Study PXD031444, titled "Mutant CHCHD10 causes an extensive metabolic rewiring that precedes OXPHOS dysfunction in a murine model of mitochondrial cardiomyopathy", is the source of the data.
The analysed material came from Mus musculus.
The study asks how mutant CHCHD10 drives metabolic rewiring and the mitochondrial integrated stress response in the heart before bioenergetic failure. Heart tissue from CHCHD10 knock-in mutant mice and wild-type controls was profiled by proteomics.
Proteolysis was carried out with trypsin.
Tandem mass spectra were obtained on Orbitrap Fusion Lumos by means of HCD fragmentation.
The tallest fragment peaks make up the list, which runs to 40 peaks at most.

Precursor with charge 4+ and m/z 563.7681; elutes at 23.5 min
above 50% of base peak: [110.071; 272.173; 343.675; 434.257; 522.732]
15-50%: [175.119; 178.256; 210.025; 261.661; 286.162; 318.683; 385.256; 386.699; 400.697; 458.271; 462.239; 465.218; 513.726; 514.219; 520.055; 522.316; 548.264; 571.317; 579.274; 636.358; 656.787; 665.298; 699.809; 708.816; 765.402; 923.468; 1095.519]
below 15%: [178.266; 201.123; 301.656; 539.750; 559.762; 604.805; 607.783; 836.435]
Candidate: [TMTpro]-EHDNEDLGDSAENHLPR
Certainty: 99%
Also possible: none close
PTMs: a TMTpro tag on the N-terminus; Molecular formula: C86[13C]7H143N27[15N]2O36; Calculated mass: 2251.0426 Da; Precursor error: +0.3 ppm; Precursor neutral mass: 2251.043 Da; Residues whose order the peaks leave open: none
Fragment ions: 110.071 Imm-H; 175.119 y1; 261.661 y4(2+); 272.173 y2; 286.162 b2(2+); 318.683 y5(2+); 343.675 b3(2+); 385.256 y3; 400.697 b4(2+); 434.257 b1; 462.239 y8(2+); 465.218 b5(2+); 513.726 b6-H2O(2+); 514.219 b6-NH3(2+); 522.316 y4; 522.732 b6(2+); 539.750 y10-NH3(2+); 548.264 y10(2+); 571.317 b2; 579.274 b7(2+); 604.805 y11(2+); 607.783 b8(2+); 636.358 y5; 656.787 b9-NH3(2+); 665.298 b9(2+); 699.809 b10-H2O(2+); 708.816 b10(2+); 765.402 y6; 836.435 y7; 923.468 y8; 1095.519 y10